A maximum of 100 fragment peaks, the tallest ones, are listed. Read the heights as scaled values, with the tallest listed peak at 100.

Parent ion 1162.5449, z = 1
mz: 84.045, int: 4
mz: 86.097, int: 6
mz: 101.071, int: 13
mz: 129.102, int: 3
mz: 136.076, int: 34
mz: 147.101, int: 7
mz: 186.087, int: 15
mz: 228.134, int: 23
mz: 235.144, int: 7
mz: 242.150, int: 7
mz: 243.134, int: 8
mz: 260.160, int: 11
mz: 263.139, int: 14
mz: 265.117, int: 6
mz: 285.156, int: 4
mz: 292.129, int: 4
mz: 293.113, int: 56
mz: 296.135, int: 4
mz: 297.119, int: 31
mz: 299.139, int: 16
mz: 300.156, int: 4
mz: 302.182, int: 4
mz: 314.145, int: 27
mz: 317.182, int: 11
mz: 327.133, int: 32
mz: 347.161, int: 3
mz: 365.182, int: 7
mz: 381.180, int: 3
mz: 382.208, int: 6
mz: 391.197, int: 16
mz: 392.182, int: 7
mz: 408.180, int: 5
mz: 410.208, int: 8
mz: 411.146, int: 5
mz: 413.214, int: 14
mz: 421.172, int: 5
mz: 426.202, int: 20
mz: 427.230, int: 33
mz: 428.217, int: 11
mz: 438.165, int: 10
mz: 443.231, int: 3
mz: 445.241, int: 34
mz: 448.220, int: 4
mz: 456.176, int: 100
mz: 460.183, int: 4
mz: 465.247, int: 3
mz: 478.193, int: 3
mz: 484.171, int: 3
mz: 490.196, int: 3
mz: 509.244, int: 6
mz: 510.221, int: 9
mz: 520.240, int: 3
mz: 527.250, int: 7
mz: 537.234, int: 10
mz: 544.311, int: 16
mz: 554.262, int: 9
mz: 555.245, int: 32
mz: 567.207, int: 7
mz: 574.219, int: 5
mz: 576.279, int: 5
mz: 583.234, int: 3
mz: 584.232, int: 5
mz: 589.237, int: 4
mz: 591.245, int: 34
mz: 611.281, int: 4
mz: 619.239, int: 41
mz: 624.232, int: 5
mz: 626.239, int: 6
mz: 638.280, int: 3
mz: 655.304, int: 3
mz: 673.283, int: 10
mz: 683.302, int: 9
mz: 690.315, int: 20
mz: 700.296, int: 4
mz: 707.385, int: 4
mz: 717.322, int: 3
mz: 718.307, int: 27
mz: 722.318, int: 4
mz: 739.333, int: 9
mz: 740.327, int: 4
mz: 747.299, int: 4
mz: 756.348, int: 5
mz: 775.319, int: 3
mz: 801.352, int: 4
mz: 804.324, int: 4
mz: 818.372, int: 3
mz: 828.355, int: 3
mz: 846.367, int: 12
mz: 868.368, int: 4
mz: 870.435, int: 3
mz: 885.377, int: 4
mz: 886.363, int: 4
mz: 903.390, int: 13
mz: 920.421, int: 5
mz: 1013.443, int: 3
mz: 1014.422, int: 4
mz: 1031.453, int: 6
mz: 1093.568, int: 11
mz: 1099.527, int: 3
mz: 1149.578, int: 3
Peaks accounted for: y2 +QI (260.160), y3 +G (317.182), y4 +Q (445.241), y5 +V (544.311), y7 +YY (870.435), b2 +YE (293.113), b3 +Y (456.176), b4 +Y (619.239), b5 +V (718.307), b6 +Q (846.367), b7 +G (903.390), b8 +Q (1031.453), y2-H2O (242.150), y4-H2O (427.230), y4-NH3 (428.217), b5-H2O (700.296), b6-H2O (828.355), b7-H2O (885.377), b7-NH3 (886.363), b8-H2O (1013.443), b8-NH3 (1014.422), a2 (265.117), a4 (591.245), a5 (690.315), a6 (818.372), int(VQG) (285.156), int(QGQ) (314.145), int(YVQ) (391.197), int(VQGQ) (413.214), int(YYV) (426.202), int(YVQG) (448.220), int(YYVQ) (554.262), int(EYYV) (555.245), Imm-E-H2O (84.045), Imm-L/I (86.097), Imm-Q (101.071), Imm-Y (136.076)
Likeliest peptide: YEYYVQGQI, 0.99
Elemental formula: C55H75N11O17; Calculated monoisotopic mass: 1161.5342 Da; Precursor error: +2.9 ppm; Source protein: Nuclear pore complex protein Nup133 (NUP133, Q8WUM0); Residues: 1148-1156; Precursor neutral mass: 1161.538 Da

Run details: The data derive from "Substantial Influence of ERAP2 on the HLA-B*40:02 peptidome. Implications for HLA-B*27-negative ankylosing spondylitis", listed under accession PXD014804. Species sampled: Homo sapiens. Sample conditions: strain: HMy2.C1R transfected with HLA-B*40:02; material: B lymphoblastoid cells; extract: HLA class I-bound peptides (W6/32 immunoaffinity, acid elution). There was no protease digestion in this experiment. The measurements used Q Exactive as the mass spectrometer and HCD for fragmentation.